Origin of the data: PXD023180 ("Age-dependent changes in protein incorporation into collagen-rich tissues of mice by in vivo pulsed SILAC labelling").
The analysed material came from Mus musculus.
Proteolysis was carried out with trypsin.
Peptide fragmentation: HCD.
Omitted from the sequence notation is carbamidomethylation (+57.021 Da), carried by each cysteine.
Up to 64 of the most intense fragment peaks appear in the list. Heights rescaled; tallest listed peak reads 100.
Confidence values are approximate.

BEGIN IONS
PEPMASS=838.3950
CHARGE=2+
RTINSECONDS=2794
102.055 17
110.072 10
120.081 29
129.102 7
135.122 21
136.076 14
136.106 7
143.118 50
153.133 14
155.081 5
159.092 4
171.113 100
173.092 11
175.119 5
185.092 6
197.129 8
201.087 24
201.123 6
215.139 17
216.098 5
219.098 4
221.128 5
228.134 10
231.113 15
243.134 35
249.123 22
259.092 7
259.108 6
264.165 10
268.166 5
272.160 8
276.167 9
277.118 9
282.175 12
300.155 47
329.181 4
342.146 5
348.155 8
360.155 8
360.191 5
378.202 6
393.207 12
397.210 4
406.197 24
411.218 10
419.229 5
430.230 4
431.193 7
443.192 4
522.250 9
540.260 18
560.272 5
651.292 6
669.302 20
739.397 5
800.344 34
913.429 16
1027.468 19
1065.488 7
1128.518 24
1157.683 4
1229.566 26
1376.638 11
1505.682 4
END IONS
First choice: VAEFTTNLMEEEEK(+6.02)
Probability: 99%
Calculated monoisotopic mass: 1674.7754 Da; Explained intensity: 75%; Bonds covered: 12 of 13; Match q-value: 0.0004; Source protein: Myosin-9 (Myh9, Q8VDD5); Position in protein: 1001-1014; Species: Mus musculus; Neutral mass: 1674.775 Da; Order taken from the database: V1-A2
Annotation:
153.133,y1
282.175,y2
411.218,y3
540.260,y4
669.302,y5
800.344,y6
913.429,y7
1027.468,y8
1128.518,y9
1229.566,y10
1376.638,y11
1505.682,y12
171.113,b2
300.155,b3
135.122,y1-H2O
136.106,y1-NH3
264.165,y2-H2O
393.207,y3-H2O
522.250,y4-H2O
651.292,y5-H2O
143.118,a2
272.160,a3
173.092,internal-AE-CO
201.087,internal-AE
216.098,internal-TN
221.128,internal-FT-CO
228.134,internal-NL
231.113,internal-FT-H2O
249.123,internal-FT
259.092,internal-EE
259.108,internal-EF-H2O
277.118,internal-EF
329.181,internal-TNL
348.155,internal-AEF
430.230,internal-TTNL
102.055,immonium E
120.081,immonium F